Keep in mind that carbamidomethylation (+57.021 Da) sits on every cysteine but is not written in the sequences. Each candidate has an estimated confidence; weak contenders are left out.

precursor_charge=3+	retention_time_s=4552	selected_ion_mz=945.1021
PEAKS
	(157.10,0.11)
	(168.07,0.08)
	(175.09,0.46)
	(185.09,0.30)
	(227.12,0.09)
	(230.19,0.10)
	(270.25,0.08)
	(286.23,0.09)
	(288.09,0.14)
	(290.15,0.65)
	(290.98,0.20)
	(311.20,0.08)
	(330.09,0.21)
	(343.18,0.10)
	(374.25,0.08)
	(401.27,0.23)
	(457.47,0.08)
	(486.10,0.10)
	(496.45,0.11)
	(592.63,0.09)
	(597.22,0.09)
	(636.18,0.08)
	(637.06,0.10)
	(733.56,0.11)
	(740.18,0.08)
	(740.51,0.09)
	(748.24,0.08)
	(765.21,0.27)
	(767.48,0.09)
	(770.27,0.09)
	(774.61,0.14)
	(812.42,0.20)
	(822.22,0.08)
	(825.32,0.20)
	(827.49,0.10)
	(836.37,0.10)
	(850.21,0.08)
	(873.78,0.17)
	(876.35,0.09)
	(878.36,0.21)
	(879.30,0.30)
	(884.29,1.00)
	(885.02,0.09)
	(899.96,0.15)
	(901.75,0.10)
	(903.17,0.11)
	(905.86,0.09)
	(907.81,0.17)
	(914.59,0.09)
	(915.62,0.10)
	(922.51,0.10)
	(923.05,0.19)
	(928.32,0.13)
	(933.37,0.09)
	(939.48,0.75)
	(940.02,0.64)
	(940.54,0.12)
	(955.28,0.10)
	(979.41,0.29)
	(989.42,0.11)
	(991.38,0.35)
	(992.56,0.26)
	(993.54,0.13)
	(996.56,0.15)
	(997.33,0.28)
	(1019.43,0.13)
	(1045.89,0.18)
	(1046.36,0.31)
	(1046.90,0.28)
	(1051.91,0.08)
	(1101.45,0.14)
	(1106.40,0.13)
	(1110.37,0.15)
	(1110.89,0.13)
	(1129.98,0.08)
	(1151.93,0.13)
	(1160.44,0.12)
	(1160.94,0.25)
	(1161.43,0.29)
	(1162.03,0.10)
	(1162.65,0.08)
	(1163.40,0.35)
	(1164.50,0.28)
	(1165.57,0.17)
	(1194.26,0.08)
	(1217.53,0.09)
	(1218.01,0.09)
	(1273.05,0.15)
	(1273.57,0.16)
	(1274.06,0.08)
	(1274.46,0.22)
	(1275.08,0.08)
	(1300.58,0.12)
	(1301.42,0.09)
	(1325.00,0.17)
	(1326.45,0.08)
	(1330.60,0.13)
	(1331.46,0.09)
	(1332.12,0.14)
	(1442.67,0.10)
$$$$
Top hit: LATDLTKVNKECCHGDLLECADDR
Match probability: 0.99
Monoisotopic mass: 2832.2841 Da
Precursor error: +0.1 ppm
Explained intensity: 34%
From protein: Albumin (Alb, P07724)
Protein's organism: Mus musculus
Neutral mass: 2832.284 Da
Assigned peaks: 157.10 [a2 or y1-H2O], 175.09 [y1], 185.09 [b2], 286.23 [b3], 290.15 [y2], 401.27 [b4], 636.18 [y5], 748.24 [y6-NH3], 765.21 [y6], 767.48 [b13++], 836.37 [b14++], 850.21 [y21+++], 878.36 [y7], 991.38 [y8], 992.56 [y8 M+1], 996.56 [y16++], 1046.36 [y17++], 1106.40 [y9], 1160.94 [y19++], 1163.40 [y10], 1164.50 [y10 M+1], 1217.53 [y20++], 1273.05 [b22++], 1274.46 [y21++], 1300.58 [y11], 1301.42 [y11 M+1], 1325.00 [y22++]

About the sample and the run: The sample comes from Mus musculus. Proteins were digested with trypsin. Fragment m/z values are accurate only to about 0.5.